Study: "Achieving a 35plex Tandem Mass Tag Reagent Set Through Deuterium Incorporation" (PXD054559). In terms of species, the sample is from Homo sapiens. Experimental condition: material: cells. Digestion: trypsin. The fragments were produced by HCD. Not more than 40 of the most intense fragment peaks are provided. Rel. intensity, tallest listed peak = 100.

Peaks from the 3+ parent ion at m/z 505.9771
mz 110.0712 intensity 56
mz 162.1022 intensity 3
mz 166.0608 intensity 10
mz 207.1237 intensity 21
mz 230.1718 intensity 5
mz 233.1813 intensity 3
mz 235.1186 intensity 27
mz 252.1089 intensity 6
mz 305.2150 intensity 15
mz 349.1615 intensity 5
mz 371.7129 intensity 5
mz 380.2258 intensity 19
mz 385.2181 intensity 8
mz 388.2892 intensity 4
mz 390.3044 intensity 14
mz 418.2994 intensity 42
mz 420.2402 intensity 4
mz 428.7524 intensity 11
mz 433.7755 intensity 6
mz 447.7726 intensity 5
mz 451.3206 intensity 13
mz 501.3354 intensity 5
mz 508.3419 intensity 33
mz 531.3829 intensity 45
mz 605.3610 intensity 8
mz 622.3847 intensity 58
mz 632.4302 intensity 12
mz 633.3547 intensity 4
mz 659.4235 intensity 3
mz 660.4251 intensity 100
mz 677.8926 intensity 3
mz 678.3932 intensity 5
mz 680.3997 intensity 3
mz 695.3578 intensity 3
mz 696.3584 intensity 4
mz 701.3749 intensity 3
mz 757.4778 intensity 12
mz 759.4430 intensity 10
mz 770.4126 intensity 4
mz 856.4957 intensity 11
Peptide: (+304.21)-ILEPHNGK(+304.21)
Confidence: firm, 99%
Alternative assignments: nothing close
Modified residues: a TMTpro tag on the N-terminus and a TMTpro tag on K8
Molecular formula: C56[13C]14H116N14[15N]4O18
Calculated monoisotopic mass: 1514.9066 Da
Explained intensity: 88%
Backbone bonds with an ion: 7 of 7
From protein: Tyrosine-protein phosphatase non-receptor type 1 (PTPN1, P18031)
Taxon: Homo sapiens
Measured neutral mass: 1514.909 Da
Stretches of unproven order: none
Ion assignments:
Imm-H 110.0712
PH-CO internal 207.1237
PH internal 235.1186
HN internal 252.1089
whole tag 305.2150
PHN internal 349.1615
y4-NH3++ 371.7129
y4++ 380.2258
a1 390.3044
b1 418.2994
y5-NH3++ 420.2402
y5++ 428.7524
b5++ 447.7726
y1 451.3206
y2 508.3419
b2 531.3829
y3-NH3 605.3610
y3 622.3847
a3 632.4302
b3 660.4251
b4 757.4778
y4 759.4430
y5 856.4957